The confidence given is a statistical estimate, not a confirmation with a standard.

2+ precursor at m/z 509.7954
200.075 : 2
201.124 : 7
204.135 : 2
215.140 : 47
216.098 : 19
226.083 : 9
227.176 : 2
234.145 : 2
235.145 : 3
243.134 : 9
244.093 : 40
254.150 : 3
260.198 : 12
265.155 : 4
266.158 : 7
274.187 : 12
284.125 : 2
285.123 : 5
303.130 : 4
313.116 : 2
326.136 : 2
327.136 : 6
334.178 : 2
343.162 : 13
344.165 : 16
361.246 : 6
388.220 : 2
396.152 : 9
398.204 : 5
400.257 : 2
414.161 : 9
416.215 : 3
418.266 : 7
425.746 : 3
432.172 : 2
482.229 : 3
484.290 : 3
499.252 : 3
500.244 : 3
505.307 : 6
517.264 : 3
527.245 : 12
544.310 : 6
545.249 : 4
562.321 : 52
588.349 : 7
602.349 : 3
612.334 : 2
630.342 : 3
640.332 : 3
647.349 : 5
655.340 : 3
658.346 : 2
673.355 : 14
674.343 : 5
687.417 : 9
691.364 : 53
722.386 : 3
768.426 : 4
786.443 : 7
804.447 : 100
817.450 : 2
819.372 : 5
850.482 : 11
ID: TIIEGSGTLK
Confidence: very high
Close rivals: nothing close
Modified residues: none
Chemical formula: C44H79N11O16
Calculated mass: 1017.5706 Da
Mass error: +5.5 ppm
Share of listed intensity explained: 54%
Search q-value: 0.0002
Order not shown by the fragments: T1-I2, G5-S6, L9-K10
Fragment assignments:
804.447 y(8)
691.364 y(7)
562.321 y(6)
215.140 b(2)
673.355 y(7)-H2O
260.198 y(2)
243.134 int(IE)
786.443 y(8)-H2O
418.266 y(4)
544.310 y(6)-H2O
361.246 y(3)
674.343 y(7)-NH3
303.130 int(GSGT)
640.332 b(7)-H2O
400.257 y(4)-H2O
658.346 b(7)
227.176 int(II)

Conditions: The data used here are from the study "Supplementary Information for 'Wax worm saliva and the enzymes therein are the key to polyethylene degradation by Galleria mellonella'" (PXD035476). Derived from Galleria mellonella. Recorded for this sample: material: saliva; time: larva; medium: beeswax. The protease here was trypsin. Spectrometer: Q Exactive HF.